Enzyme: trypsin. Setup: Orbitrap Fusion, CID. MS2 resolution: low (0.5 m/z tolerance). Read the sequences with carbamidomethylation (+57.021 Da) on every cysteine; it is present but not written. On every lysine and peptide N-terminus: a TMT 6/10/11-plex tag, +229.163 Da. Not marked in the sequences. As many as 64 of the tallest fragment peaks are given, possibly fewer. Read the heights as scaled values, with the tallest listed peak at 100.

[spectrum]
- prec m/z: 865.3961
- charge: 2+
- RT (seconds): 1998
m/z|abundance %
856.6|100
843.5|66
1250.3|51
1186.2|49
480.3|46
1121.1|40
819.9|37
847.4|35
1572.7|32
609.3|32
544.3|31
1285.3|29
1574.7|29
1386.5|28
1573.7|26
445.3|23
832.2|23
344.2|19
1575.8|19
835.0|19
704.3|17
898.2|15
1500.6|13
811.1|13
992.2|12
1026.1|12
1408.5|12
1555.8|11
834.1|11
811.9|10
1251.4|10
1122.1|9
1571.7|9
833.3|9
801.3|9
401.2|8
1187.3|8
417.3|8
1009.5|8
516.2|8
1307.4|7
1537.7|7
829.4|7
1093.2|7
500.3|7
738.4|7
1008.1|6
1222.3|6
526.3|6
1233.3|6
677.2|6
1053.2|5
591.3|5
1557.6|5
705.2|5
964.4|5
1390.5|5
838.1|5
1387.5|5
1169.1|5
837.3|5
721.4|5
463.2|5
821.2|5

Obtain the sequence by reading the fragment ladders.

Precursor m/z 865.3961, charge 2+, neutral mass 1728.778 Da.

In the y series, reading runs from the C-terminus and begins at water plus a proton (19.018):
y 480.3: +461.3 = a stretch of undetermined residues
y 609.3: +129.0 = E
y 738.4: +129.1 = E
y 898.2: +159.8 = C(+57.02)
y 1026.1: +127.9 = Q
y 1186.2: +160.1 = C(+57.02)
y 1285.3: +99.1 = V
y 1386.5: +101.2 = T
Delta mass, final y ion to intact peptide (MH+): 343.3 = N with the terminal +229.16

Here is the b series, read from the N-terminus and starting from a proton (1.007):
b1 344.2: +343.2 = N with the terminal +229.16
b2 445.3: +101.1 = T
b3 544.3: +99.0 = V
b4 704.3: +160.0 = C(+57.02)
b5 832.2: +127.9 = Q
b6 992.2: +160.0 = C(+57.02)
b7 1121.1: +128.9 = E
b8 1250.3: +129.2 = E
b9 1307.4: +57.1 = G
b10 1408.5: +101.1 = T
b11 1555.8: +147.3 = F
From the end of the b ladder to the whole peptide (MH+, less water): 156.0 = R

The spectrum matches NTVCQCEEGTFR, whose calculated mass is 1728.776 Da.

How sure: secure, 99%
Peak labels:
  856.6 p-H2O^2
  1250.3 b8
  1186.2 y9
  480.3 y4
  1121.1 b7
  609.3 y5
  544.3 b3
  1285.3 y10
  1386.5 y11
  445.3 b2
  832.2 b5
  344.2 b1
  704.3 b4
  898.2 y7
  992.2 b6
  1026.1 y8
  1408.5 b10
  1555.8 b11
  1251.4 b8 iso1
  1122.1 b7 iso1
  833.3 b5 iso1
  1187.3 y9 iso1
  417.3 a2
  1009.5 y8-NH3
  516.2 a3
  1307.4 b9
  1537.7 b11-H2O
  738.4 y6
  1222.3 a8
  526.3 b3-H2O
  1233.3 b8-NH3
  591.3 y5-H2O
  705.2 b4 iso1
  964.4 a6
  1390.5 b10-H2O
  1387.5 y11 iso1
  463.2 y4-NH3